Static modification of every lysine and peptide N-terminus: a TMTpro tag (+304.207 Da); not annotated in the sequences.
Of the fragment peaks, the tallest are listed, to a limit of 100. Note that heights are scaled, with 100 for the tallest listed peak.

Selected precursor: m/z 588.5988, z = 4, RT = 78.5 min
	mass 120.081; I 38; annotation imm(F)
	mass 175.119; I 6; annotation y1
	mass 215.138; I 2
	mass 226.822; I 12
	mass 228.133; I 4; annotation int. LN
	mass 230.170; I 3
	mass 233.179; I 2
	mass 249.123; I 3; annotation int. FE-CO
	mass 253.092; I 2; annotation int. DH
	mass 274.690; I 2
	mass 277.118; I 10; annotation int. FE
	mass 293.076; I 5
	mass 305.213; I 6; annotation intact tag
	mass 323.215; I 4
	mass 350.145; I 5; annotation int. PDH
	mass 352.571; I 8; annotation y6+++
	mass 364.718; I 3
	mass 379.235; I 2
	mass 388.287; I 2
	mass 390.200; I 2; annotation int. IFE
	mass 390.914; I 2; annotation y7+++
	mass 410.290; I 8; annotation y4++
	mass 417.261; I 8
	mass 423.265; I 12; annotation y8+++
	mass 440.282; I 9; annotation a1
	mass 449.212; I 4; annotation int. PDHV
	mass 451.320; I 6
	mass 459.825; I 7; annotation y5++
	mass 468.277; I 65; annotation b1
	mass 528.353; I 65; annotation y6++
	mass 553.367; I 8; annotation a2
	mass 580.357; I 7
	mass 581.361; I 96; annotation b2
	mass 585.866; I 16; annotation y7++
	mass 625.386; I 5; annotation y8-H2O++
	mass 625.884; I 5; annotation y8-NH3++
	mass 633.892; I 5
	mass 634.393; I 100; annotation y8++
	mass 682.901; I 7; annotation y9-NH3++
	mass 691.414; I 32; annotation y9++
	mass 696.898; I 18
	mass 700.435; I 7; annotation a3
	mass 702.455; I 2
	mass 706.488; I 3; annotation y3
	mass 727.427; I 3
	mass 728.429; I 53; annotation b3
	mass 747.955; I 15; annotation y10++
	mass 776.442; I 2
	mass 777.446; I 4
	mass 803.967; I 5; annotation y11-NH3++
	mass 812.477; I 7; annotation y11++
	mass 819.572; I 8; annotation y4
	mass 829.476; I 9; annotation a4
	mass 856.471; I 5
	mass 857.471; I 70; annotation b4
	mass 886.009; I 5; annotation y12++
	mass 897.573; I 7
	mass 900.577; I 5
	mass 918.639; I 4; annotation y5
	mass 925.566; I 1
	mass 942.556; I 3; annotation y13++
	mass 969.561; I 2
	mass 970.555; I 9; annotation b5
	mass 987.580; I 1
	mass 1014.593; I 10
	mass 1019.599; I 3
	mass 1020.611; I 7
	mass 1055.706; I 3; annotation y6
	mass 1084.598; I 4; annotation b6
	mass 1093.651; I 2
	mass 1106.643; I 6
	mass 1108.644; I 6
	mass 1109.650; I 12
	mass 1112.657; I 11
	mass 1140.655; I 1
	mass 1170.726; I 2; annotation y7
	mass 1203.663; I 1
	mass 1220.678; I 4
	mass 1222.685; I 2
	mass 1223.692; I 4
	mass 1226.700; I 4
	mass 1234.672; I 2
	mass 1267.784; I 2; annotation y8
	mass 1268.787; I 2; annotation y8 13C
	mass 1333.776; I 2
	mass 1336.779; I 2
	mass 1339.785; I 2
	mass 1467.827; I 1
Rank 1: YIFELNPDHVLVKR (confident, 99%)
Monoisotopic mass: 2350.3658 Da; Cleavages seen: 12 of 13

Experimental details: The protease here was trypsin. The data come from Orbitrap Fusion Lumos.